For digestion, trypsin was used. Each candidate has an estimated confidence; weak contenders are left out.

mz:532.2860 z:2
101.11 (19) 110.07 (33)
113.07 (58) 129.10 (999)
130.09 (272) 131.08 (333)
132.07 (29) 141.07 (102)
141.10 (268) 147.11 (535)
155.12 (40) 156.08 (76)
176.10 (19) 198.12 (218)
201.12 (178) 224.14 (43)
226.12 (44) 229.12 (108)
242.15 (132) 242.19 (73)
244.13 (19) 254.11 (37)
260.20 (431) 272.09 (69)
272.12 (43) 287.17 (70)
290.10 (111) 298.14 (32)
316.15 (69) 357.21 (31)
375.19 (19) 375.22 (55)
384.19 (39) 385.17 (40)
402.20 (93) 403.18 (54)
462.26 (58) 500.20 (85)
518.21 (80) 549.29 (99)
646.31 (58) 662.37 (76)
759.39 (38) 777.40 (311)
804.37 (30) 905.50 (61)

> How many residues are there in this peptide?
Length: 9 residues.

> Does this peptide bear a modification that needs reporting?
Yes. To be listed: carbamidomethylation on the N-terminus.

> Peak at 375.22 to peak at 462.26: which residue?
A gap of 87.04 fits serine (S), residue mass 87.03.

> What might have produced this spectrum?
(cam)-TKDLSSDIK [0.85]

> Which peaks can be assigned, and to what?
101.11 is imm K, 129.10 is y1-18, 130.09 is y1-17, 131.08 is a1, 147.11 is y1, 201.12 is int LS, 229.12 is int DL, 242.19 is y2-18, 244.13 is int KD, 260.20 is y2, 272.09 is int SSD-18, 287.17 is b2, 290.10 is int SSD, 298.14 is int DLS-18, 316.15 is int DLS, 357.21 is y3-18, 375.22 is y3, 384.19 is b3-18, 385.17 is b3-17, 402.20 is b3, 403.18 is int DLSS, 462.26 is y4, 549.29 is y5, 662.37 is y6, 759.39 is y7-18, 777.40 is y7, 804.37 is b7, 905.50 is y8

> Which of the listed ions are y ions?
y1, y2, y3, y4, y5, y6, y7 and y8.

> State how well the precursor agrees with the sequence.
Computed m/z 532.2851, giving +1.6 ppm error.